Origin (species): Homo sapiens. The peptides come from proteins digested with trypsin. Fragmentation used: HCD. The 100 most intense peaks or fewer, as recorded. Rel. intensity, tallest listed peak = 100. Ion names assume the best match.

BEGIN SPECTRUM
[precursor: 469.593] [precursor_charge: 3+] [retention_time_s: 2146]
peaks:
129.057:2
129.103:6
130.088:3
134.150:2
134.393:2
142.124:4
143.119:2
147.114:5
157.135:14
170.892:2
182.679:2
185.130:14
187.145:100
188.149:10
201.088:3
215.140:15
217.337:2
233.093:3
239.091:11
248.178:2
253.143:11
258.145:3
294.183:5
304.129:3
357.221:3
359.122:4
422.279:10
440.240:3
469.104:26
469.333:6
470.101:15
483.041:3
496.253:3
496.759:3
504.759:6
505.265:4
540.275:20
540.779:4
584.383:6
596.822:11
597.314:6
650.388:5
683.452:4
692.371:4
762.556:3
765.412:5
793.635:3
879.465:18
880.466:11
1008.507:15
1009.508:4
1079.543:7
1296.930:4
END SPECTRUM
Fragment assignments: 147.114 [y1]; 294.183 [y2]; 422.279 [y3]; 650.388 [y5]; 765.412 [y6]; 879.465 [y7]; 440.240 [y7 2+]; 1008.507 [y8]; 504.759 [y8 2+]; 1079.543 [y9]; 540.275 [y9 2+]; 596.822 [y10 2+]; 215.140 [b2]; 129.103 [y1-H2O]; 130.088 [y1-NH3]; 187.145 [a2]; 157.135 [internal LA-CO]; 185.130 [internal LA]; 201.088 [internal AE]; 359.122 [internal END]; 188.149 [a2 iso1]; 505.265 [y8 2+ iso1]; 540.779 [y9 2+ iso1]; 880.466 [y7 iso1]; 1009.508 [y8 iso1]
What it could be:
* TILAENDEVKFK, confident, 99%
Modified residues: none
Elemental formula: C63H103N15O21
Calculated monoisotopic mass: 1405.7453 Da
Explained intensity: 69%
Bond coverage: 9 of 11
Organism: Homo sapiens
Residues whose order the peaks leave open: T1-I2, E8-V9